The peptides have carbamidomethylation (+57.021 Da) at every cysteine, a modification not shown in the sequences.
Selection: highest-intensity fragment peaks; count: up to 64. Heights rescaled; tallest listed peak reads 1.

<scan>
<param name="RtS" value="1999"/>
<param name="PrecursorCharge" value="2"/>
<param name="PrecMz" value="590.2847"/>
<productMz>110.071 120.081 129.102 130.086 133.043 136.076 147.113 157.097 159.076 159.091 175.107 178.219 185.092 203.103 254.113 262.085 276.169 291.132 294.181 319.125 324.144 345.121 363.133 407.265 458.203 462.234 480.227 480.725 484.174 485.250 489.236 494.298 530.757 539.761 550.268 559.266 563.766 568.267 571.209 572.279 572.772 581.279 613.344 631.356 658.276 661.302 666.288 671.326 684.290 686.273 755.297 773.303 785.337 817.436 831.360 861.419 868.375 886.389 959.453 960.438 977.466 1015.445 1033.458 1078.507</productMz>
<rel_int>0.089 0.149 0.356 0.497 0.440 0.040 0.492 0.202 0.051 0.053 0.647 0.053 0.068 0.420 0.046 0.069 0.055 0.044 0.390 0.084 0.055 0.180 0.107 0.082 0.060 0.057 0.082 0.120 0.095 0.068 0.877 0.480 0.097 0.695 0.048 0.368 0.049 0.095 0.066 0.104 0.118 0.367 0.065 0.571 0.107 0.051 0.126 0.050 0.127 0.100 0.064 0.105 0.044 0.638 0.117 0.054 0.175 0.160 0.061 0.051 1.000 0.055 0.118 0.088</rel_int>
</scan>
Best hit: TTCWHSLFK
Est. probability: 0.99
Modified residues: only the fixed ones
Molecular formula: C54H78N14O14S
Calculated mass: 1178.5543 Da
Precursor mass error: +0.5 ppm
Explained intensity: 84%
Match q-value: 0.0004
Annotated peaks: 147.11 is y1 | 294.18 is y2 | 407.27 is y3 | 494.30 is y4 | 631.36 is y5 | 817.44 is y6 | 977.47 is y7 | 489.24 is y7^2+ | 1078.51 is y8 | 539.76 is y8^2+ | 203.10 is b2 | 363.13 is b3 | 686.27 is b5 | 773.30 is b6 | 886.39 is b7 | 1033.46 is b8 | 129.10 is y1-H2O | 130.09 is y1-NH3 | 276.17 is y2-H2O | 613.34 is y5-H2O | 959.45 is y7-H2O | 960.44 is y7-NH3 | 480.23 is y7-H2O^2+ | 480.73 is y7-NH3^2+ | 530.76 is y8-H2O^2+ | 185.09 is b2-H2O | 345.12 is b3-H2O | 755.30 is b6-H2O | 868.38 is b7-H2O | 1015.45 is b8-H2O | 175.11 is a2 | 658.28 is a5 | 581.28 is parent-H2O^2+ | 262.09 is int. TC | 324.14 is int. WH | 484.17 is int. CWH | 485.25 is int. HSLF | 571.21 is int. CWHS | 110.07 is imm. H | 120.08 is imm. F | 133.04 is imm. C(cam) | 159.09 is imm. W

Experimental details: The spectra come from Orbitrap Fusion ETD, and fragmentation was by HCD. The sample consists of synthetic peptides.